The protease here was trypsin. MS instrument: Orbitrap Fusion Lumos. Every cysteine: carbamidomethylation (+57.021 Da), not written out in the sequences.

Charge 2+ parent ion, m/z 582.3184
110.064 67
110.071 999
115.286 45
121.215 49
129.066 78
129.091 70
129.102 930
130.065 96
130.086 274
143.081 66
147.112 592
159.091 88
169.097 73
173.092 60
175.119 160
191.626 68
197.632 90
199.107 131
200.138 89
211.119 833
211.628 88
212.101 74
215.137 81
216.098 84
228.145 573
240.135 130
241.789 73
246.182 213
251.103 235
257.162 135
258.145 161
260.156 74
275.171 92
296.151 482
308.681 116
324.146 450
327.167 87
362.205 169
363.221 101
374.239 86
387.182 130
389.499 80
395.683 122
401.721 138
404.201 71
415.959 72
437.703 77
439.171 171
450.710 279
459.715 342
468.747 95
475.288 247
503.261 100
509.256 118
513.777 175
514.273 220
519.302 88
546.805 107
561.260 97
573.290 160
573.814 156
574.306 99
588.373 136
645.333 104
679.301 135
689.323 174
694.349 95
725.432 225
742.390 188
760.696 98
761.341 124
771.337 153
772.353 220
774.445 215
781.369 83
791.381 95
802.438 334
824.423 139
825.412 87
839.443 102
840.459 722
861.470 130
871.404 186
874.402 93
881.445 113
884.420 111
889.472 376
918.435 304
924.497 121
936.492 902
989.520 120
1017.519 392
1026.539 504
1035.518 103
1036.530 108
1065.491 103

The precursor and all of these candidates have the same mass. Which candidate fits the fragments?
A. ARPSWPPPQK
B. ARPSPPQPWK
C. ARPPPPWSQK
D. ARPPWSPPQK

C; ARPPPPWSQK.

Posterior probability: 0.99
Labelled peaks:
y(1)-H2O 129.10
y(8) 936.49
b(2)-NH3 211.12
y(1) 147.11
b(2) 228.15
b(9) 1017.52
b(8) 889.47
b(7) 802.44
y(1)-NH3 130.09
a(7) 774.45
y(6) 742.39
y(3) 362.21
y(2)-NH3 258.15
p-NH3 2+ 573.81
b(7) 2+ 401.72
y(2)-H2O 257.16
a(8) 861.47
b(6) 2+ 308.68
y(9) 2+ 546.81
y(5) 645.33
y(7) 839.44
y(8) 2+ 468.75
y(2) 275.17
W immonium 159.09
b(5) 519.30
b(5) 2+ 260.16